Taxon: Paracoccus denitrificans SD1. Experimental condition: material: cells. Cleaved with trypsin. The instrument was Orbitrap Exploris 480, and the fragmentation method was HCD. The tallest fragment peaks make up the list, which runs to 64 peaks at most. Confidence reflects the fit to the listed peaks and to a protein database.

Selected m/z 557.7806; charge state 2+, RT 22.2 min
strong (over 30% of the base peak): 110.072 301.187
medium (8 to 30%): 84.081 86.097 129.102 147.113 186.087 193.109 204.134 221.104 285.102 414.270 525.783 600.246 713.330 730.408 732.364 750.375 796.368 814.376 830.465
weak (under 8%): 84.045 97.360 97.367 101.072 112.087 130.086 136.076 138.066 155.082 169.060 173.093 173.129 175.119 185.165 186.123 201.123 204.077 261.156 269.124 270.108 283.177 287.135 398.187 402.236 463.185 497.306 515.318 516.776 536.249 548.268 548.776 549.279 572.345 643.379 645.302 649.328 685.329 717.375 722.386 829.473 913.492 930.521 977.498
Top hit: HM(ox)LSDLTPGK
Conf.: almost certain
Could also be: none
Modifications: oxidation on M2
Formula: C47H79N13O16S
Monoisotopic mass: 1113.5488 Da
Precursor error: -2.0 ppm
Bonds covered: 8 of 9
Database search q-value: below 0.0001
Source protein: NAD(P) transhydrogenase subunit alpha (Pden_4048, A1B9C0)
Protein positions: 338-347
Species: Paracoccus denitrificans
Precursor neutral mass: 1113.547 Da
Residues whose order the peaks leave open: S4-D5
Ion assignments:
* 301.187 = y3+
* 110.072 = imm. H
* 525.783 = parent-CH4SO++
* 204.134 = y2+
* 147.113 = y1+
* 285.102 = b2+
* 129.102 = y1-H2O+
* 86.097 = imm. L/I
* 221.104 = b2-CH4SO+
* 814.376 = b7+
* 84.081 = imm. K-NH3
* 796.368 = b7-H2O+
* 713.330 = b6+
* 600.246 = b5+
* 830.465 = y8+
* 750.375 = b7-CH4SO+
* 130.086 = y1-NH3+
* 536.249 = b5-CH4SO+
* 402.236 = y4+
* 186.123 = y2-H2O+
* 283.177 = y3-H2O+
* 515.318 = y5+
* 173.129 = int LS-CO
* 649.328 = b6-CH4SO+
* 977.498 = y9+
* 717.375 = y7+
* 398.187 = b3+
* 155.082 = int PG
* 548.776 = parent-H2O++
* 201.123 = int LS
* 497.306 = y5-H2O+
* 463.185 = int M(ox)LSD
Likely interfering peptide: GQTVSAGTPLGK/2 at m/z 558.31, with b2+ 186.087, b3+ 287.135, y4+ 414.270, y7+ 643.379, y8+ 730.408, y9+ 829.473, y10+ 930.521